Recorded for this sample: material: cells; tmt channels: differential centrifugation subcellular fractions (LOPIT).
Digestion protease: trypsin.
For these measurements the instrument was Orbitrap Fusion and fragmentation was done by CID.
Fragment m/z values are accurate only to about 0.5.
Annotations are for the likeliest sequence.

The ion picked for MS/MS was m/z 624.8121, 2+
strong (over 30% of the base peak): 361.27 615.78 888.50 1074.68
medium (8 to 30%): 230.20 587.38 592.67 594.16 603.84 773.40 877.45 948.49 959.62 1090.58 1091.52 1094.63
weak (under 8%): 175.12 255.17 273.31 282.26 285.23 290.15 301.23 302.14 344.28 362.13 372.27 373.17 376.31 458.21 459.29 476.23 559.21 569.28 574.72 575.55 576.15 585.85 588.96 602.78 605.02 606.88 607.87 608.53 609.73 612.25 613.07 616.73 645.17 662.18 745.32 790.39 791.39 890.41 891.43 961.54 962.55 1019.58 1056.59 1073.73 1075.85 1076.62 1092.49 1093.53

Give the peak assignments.
361.27: y3; 476.23: y4; 790.39: y6; 877.45: y7; 948.49: y8; 301.23: b1; 372.27: b2; 459.29: b3; 587.38: b4; 888.50: b6; 959.62: b7; 1074.68: b8; 458.21: y4-H2O; 1056.59: b8-H2O; 273.31: a1; 773.40: b5 or y6-NH3; 615.78: prec-H2O 2+; 362.13: y3 iso1; 373.17: b2 iso1; 1075.85: b8 iso1

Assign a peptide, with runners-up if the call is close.
(tmt)-AASQWDADR (0.99)

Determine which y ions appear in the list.
y3, y4, y6, y7 and y8.